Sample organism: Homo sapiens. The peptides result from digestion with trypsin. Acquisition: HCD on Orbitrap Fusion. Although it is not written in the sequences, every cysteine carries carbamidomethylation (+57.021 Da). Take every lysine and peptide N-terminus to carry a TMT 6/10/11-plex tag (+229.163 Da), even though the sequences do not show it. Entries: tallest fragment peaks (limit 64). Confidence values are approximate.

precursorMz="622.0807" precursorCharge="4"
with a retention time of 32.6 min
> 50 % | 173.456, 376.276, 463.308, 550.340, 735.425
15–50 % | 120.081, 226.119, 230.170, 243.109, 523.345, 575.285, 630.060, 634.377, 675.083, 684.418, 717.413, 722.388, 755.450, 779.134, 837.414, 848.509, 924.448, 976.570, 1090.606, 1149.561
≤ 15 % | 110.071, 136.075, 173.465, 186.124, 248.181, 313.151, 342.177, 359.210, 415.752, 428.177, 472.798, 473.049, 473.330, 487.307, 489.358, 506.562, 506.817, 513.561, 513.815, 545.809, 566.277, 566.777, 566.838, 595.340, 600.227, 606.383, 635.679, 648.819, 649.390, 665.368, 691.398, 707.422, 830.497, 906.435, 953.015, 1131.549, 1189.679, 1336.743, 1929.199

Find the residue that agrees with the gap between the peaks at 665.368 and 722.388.
Gap 57.020: glycine (G), residue mass 57.021.

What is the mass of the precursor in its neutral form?
2484.294 Da, the result of (m/z minus 1.00728) times 4.

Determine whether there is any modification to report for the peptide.
Modifications to report: none.

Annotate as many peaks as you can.
120.081 -> imm(F) | 226.119 -> PQ internal | 230.170 -> whole tag | 243.109 -> QN internal | 313.151 -> PQS internal | 342.177 -> QNV internal | 376.276 -> y1+ | 428.177 -> PQSD internal | 463.308 -> y2+ | 487.307 -> b3+ | 550.340 -> y3+ | 566.277 -> y9-H2O++ | 566.777 -> y9-H2O++ M+1 | 575.285 -> y9++ | 600.227 -> PQSDGD internal | 606.383 -> a4+ | 634.377 -> b4+ | 648.819 -> y10++ | 665.368 -> y4+ | 717.413 -> b5-H2O+ | 722.388 -> y5+ | 735.425 -> b5+ | 830.497 -> b6-H2O+ | 837.414 -> y6+ | 848.509 -> b6+ | 906.435 -> y7-H2O+ | 924.448 -> y7+ | 976.570 -> b7+ | 1090.606 -> b8+ | 1131.549 -> y9-H2O+ | 1149.561 -> y9+ | 1189.679 -> b9+ | 1336.743 -> b10+

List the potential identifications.
IGSFTIQNVFPQSDGDSSK (0.99)

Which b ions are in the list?
b3, b4, b5, b6, b7, b8, b9 and b10.